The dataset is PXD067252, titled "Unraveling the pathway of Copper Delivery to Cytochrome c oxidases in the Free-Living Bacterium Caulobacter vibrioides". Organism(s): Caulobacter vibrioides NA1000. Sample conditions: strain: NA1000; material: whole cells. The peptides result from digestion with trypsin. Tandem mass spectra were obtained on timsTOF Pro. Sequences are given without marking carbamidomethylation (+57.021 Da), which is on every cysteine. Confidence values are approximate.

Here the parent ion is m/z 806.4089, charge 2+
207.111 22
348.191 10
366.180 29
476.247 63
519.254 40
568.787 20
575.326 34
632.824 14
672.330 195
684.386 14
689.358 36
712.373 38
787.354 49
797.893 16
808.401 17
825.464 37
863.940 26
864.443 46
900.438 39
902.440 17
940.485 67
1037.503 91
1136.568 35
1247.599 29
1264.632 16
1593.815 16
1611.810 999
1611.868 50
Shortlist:
1. SFIQVHLDPVGEDR, probability 99%
Mods: none
Formula: C71H110N20O23
Monoisotopic mass: 1610.8053 Da
Precursor error: -1.3 ppm
Share of listed intensity explained: 90%
Bond coverage: 7 of 13
Precursor neutral mass: 1610.803 Da
Order taken from the database: S1-F2, P9-R14
Peak labels:
207.111 22 <a(2)>
348.191 10 <b(3)>
366.180 29 <unassigned>
476.247 63 <b(4)>
519.254 40 <y(9)²⁺>
568.787 20 <y(10)²⁺>
575.326 34 <b(5)>
632.824 14 <y(11)²⁺>
672.330 195 <y(6)>
684.386 14 <a(6)>
689.358 36 <y(12)²⁺>
712.373 38 <b(6)>
787.354 49 <y(7)>
797.893 16 <precursor-NH3²⁺>
808.401 17 <unassigned>
825.464 37 <b(7)>
863.940 26 <unassigned>
864.443 46 <unassigned>
900.438 39 <y(8)>
902.440 17 <unassigned>
940.485 67 <b(8)>
1037.503 91 <y(9)>
1136.568 35 <y(10)>
1247.599 29 <y(11)-NH3>
1264.632 16 <y(11)>
1593.815 16 <unassigned>
1611.810 999 <precursor>
1611.868 50 <unassigned>